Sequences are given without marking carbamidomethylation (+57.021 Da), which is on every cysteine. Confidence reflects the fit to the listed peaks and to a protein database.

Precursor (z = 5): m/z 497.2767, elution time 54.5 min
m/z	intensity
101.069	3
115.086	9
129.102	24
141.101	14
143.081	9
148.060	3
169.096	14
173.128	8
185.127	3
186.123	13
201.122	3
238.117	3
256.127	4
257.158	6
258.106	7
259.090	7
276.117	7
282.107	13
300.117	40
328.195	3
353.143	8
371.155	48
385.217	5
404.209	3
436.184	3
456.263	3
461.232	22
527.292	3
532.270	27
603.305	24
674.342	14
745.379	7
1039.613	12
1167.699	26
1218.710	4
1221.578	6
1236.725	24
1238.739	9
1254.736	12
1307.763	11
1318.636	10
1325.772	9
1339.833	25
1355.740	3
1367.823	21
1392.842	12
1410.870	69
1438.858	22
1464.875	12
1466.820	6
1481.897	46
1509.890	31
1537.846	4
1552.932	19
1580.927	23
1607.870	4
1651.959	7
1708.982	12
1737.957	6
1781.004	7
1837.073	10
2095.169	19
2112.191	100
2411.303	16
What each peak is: 148.060 -> y1 +E | 276.117 -> y2 +Q | 404.209 -> y3 +K | 461.232 -> y4 +G | 532.270 -> y5 +A | 603.305 -> y6 +A | 674.342 -> y7 +A | 745.379 -> y8 +A | 2112.191 -> y19 | 2411.303 -> y22 +PSD | 169.096 -> b2 +AP | 256.127 -> b3 +S | 371.155 -> b4 +D | 1537.846 -> b13 | 1737.957 -> b15 +SL | 258.106 -> y2-18 | 259.090 -> y2-17 | 2095.169 -> y19-17 | 238.117 -> b3-18 | 353.143 -> b4-18 | 141.101 -> a2 | 257.158 -> int(AGK) | 282.107 -> int(PSD-18) | 300.117 -> int(PSD) | 328.195 -> int(AAGK) | 385.217 -> int(AGKQ) | 101.069 -> immonium Q
Possible sequences:
  APSDPRLRQFLQKSLAAAAGKQE, probability 99%
Elemental formula: C108H180N34O33
Calculated mass: 2481.3452 Da
Protein: Somatostatin (SST, P61278)
Location: 25-47
Protein's organism: Homo sapiens
Precursor neutral mass: 2481.347 Da

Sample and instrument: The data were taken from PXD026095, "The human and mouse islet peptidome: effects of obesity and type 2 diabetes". The study covers Homo sapiens and Mus musculus. No protease step here; the peptides were measured undigested. Spectrometer: Q Exactive.